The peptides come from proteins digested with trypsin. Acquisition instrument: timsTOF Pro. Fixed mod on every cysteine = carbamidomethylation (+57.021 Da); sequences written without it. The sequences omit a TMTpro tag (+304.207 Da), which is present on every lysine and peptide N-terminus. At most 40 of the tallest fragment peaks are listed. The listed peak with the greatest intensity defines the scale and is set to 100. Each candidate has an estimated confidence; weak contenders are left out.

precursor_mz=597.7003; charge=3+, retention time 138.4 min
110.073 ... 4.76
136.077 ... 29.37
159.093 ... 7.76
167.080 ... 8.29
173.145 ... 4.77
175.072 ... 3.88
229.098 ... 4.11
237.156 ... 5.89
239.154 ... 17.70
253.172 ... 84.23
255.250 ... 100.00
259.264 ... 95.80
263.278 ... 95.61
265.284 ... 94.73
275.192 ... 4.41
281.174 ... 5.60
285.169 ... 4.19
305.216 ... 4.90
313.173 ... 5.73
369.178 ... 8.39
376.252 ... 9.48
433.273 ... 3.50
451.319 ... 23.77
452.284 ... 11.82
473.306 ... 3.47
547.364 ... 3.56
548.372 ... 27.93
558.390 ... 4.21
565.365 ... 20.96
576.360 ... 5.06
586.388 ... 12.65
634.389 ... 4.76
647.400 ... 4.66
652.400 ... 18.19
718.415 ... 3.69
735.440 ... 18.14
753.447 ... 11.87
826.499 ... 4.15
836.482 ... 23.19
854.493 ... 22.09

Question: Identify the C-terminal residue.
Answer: Lysine (K).

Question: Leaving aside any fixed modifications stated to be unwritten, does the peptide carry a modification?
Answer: None.

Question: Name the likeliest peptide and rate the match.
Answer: FLSTTIIYPK [0.99]

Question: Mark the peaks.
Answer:
m/z 136.077: imm(Y)
m/z 305.216: cleaved tag
m/z 451.319: y1+
m/z 452.284: b1+
m/z 548.372: y2+
m/z 565.365: b2+
m/z 634.389: b3-H2O+
m/z 652.400: b3+
m/z 735.440: b4-H2O+
m/z 753.447: b4+
m/z 826.499: a5+
m/z 836.482: b5-H2O+
m/z 854.493: b5+

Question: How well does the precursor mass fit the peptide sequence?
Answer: The expected m/z is 597.7019, making the error -2.7 ppm.

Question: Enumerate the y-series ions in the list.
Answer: y1 and y2.

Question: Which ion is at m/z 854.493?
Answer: m/z 854.493 represents b5+, namely the first 5 residues (FLSTT), charge 1+.